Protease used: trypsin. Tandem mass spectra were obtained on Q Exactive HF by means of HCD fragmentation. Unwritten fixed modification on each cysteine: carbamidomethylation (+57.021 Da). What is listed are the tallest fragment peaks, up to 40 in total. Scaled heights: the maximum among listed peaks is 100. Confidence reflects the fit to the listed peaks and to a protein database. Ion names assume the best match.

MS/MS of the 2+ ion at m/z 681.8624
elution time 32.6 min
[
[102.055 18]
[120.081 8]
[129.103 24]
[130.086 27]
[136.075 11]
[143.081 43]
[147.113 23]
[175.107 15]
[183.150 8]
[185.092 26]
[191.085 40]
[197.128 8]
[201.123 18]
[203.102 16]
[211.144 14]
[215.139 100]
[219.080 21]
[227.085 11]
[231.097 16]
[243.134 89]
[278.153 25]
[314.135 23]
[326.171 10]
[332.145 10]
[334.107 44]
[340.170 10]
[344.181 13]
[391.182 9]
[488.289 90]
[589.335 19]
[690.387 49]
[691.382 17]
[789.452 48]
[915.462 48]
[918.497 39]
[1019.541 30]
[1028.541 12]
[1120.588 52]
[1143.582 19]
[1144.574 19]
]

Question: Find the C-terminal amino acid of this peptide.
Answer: Lysine (K).

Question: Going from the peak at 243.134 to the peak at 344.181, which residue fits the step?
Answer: The spacing of 101.047 matches threonine (T), whose residue mass is 101.048.

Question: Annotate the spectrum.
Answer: 147.113 [y1 +K]; 278.153 [y2 +M]; 488.289 [y4 +PL]; 589.335 [y5 +T]; 690.387 [y6 +T]; 789.452 [y7 +V]; 918.497 [y8 +E]; 1019.541 [y9 +T]; 1120.588 [y10 +T]; 243.134 [b2 +LE]; 344.181 [b3 +T]; 129.103 [y1-H2O]; 130.086 [y1-NH3]; 326.171 [b3-H2O]; 215.139 [a2]; 175.107 [internal-TT-CO]; 183.150 [internal-PL-CO]; 185.092 [internal-TT-H2O]; 201.123 [internal-VT]; 203.102 [internal-TT]; 211.144 [internal-PL]; 231.097 [internal-ET]; 314.135 [internal-ETT-H2O]; 332.145 [internal-ETT]; 102.055 [Imm-E]

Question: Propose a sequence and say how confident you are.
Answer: {"LETTEVTTPLMK": "almost certain, 99%"}

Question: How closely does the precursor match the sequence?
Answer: The expected m/z is 681.8629, making the error -0.7 ppm.

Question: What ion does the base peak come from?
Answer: m/z 215.139 is labelled a2, which refers to the first 2 residues (LE), charge 1+, minus CO.

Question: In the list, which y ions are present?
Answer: y1, y2, y4, y5, y6, y7, y8, y9 and y10.